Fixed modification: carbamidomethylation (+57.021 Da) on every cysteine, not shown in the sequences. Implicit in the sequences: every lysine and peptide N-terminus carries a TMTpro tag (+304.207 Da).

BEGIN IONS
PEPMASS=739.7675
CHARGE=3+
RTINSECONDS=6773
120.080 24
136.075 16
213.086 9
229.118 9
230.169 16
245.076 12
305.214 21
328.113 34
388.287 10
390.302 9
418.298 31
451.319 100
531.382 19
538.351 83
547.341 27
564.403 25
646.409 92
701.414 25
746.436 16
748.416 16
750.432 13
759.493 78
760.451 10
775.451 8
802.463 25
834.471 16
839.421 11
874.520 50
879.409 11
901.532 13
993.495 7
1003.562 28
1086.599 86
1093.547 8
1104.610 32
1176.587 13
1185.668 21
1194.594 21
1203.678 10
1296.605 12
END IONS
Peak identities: 451.319 [y1], 538.351 [y2], 701.414 [y3], 802.463 [y4], 901.532 [y5], 418.298 [b1], 547.341 [b2], 646.409 [b3], 759.493 [b4], 874.520 [b5], 1003.562 [b6], 1104.610 [b7], 1203.678 [b8], 1086.599 [b7-H2O], 1185.668 [b8-H2O], 390.302 [a1], 229.118 [EV internal], 245.076 [DE internal], 136.075 [imm Y], 305.214 [tag ion]
Rank 1: LEVIDETVIVTYSK, 0.99
Mods: only the fixed ones; Formula: C89[13C]14H171N17[15N]4O31; Theoretical neutral mass: 2216.2801 Da; Intensity explained: 72%; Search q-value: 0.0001; Source protein: Cation-independent mannose-6-phosphate receptor (Igf2r, Q07113); Position in protein: 2058-2071; Precursor neutral mass: 2216.281 Da; Order taken from the database: none

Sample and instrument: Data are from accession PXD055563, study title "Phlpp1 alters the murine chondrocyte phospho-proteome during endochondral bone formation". The sample was taken from Mus musculus. Recorded for this sample: material: chondrocytes; extract: total protein (unenriched); fraction: 04. Cleavage enzyme: trypsin. MS instrument: Orbitrap Fusion Lumos.